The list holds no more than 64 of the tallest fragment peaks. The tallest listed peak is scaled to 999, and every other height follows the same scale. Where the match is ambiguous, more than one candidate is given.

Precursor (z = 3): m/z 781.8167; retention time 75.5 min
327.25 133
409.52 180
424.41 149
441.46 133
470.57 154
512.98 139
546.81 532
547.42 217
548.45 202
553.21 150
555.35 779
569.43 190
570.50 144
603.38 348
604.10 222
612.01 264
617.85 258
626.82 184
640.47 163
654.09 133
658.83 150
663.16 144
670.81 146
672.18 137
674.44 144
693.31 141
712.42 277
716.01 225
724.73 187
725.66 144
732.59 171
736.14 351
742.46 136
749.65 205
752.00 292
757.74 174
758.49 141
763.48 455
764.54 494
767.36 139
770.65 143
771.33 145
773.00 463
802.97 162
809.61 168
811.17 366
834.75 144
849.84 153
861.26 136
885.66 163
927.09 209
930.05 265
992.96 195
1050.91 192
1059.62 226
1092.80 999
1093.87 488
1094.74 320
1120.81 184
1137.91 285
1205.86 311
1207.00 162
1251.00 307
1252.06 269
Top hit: LLGKVTIAQGGVLPNIQAVLLPK with an M+1 precursor (80%)
Measured neutral mass: 2342.428 Da (M+1 peak)
Peak assignments: 441.46 = y8^2+; 470.57 = y4; 569.43 = y5 or b12^2+; 603.38 = y11^2+; 640.47 = y6; 674.44 = b14^2+; 809.61 = y16^2+; 1092.80 = y10; 1093.87 = y10 13C; 1137.91 = b12; 1205.86 = y11; 1207.00 = y11 13C; 1251.00 = b13; 1252.06 = b13 13C

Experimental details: Origin (species): Homo sapiens. Proteins were digested with trypsin. Instrument and fragmentation method: LTQ Orbitrap Velos, CID. Fragment tolerance: 0.5 m/z.